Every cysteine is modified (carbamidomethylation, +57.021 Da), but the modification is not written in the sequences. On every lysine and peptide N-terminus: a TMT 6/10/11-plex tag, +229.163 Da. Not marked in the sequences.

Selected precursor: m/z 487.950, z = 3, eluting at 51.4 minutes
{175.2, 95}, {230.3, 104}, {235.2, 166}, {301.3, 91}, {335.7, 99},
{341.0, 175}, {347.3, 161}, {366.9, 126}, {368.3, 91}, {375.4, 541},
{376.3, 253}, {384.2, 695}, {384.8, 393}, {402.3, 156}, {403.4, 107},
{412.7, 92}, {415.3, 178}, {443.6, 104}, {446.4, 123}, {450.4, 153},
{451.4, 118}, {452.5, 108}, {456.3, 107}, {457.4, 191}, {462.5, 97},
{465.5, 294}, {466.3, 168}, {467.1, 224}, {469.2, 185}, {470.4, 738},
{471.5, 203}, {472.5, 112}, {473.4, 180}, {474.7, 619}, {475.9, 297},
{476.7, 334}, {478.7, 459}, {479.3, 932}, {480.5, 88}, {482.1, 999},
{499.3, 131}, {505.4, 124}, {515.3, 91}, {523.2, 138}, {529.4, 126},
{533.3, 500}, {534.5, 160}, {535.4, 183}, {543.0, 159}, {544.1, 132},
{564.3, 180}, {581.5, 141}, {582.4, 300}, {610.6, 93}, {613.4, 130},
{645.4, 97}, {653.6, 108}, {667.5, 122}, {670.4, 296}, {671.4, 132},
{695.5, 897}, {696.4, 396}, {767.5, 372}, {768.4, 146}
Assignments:
mz,ion
175.2,y1
375.4,y3
446.4,y4
533.3,y5
670.4,y6
335.7,y6^2
767.5,y7
384.2,y7^2
581.5,y11^2
301.3,b1
582.4,b4
695.5,b5
465.5,b7^2
515.3,y5-H2O
564.3,b4-H2O
667.5,a5
482.1,p-H2O^3
534.5,y5 13C
671.4,y6 13C
696.4,b5 13C
768.4,y7 13C
Best match: APPSLPHSASLR
Reliability: 0.99
PTMs: only the fixed ones
Formula: C62[13C]4H109N18[15N]O18
Calculated monoisotopic mass: 1460.8303 Da
Matched intensity: 43%
Cleavages seen: 8 of 11
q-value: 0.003
Taxon: Homo sapiens

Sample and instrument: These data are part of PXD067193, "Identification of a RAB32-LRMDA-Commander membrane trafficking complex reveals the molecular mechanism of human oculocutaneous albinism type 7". Taxon: Homo sapiens. The sample: material: GFP-trap pulldown from cultured cells; treatment: GFP-trap pull-down; method: TMT 10plex, high-pH fractionated, SPS-MS3, Proteome Discoverer result file. Enzyme: trypsin. The fragments were produced by CID. Fragment m/z values are accurate only to about 0.5.